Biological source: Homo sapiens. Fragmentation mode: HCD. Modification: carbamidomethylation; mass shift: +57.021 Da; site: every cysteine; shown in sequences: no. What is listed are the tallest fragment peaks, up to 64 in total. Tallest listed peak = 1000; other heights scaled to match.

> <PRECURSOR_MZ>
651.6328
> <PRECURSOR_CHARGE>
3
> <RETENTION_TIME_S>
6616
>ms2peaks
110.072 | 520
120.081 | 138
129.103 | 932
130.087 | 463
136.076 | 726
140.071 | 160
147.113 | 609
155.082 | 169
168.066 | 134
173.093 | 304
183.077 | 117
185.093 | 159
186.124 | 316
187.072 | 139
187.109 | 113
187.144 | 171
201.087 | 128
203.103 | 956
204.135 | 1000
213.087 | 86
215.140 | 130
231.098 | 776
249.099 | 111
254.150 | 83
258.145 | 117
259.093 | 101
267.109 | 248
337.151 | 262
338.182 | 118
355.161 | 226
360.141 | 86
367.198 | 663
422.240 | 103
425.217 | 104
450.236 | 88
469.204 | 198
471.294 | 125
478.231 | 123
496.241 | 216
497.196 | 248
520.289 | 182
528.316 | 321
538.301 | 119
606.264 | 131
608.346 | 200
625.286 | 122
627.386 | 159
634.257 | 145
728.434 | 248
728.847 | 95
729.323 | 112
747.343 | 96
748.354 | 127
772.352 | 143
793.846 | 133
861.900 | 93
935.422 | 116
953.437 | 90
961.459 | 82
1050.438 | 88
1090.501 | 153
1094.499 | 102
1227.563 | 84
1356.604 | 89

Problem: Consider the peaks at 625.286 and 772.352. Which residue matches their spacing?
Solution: The residue matching the gap of 147.066 is phenylalanine (F), residue mass 147.068.

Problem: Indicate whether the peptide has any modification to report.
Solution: Modifications to report: none.

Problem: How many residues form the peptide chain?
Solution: The peptide is 15 residues long.

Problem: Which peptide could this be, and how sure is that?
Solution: TEEHHLRDYFEEYGK
Assignment confidence: secure

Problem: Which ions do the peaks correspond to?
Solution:
y1	147.113
y2	204.135
y3	367.198
y4	496.241
y5	625.286
y6	772.352
y7	935.422
y8	1050.438
y11++	728.847
y13++	861.900
b2	231.098
b3	360.141
b4	497.196
b4++	249.099
b5	634.257
b6	747.343
b11++	729.323
b12++	793.846
y1-H2O	129.103
y1-NH3	130.087
y2-H2O	186.124
y2-NH3	187.109
y4-H2O	478.231
b2-H2O	213.087
a2	203.103
a4	469.204
a5	606.264
EE internal	259.093
EH internal	267.109
imm H	110.072
imm F	120.081
imm Y	136.076

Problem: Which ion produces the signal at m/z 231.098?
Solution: At m/z 231.098: b2, corresponding to the first 2 residues (TE), charge 1+.

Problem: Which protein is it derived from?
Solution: Heterogeneous nuclear ribonucleoproteins A2/B1 (HNRNPA2B1, P22626), residues 123 to 137.

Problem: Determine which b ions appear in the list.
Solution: b2, b3, b4, b5, b6, b11 and b12.

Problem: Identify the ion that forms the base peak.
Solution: The peak at m/z 204.135 is the ion y2, which here means the last 2 residues (GK), charge 1+.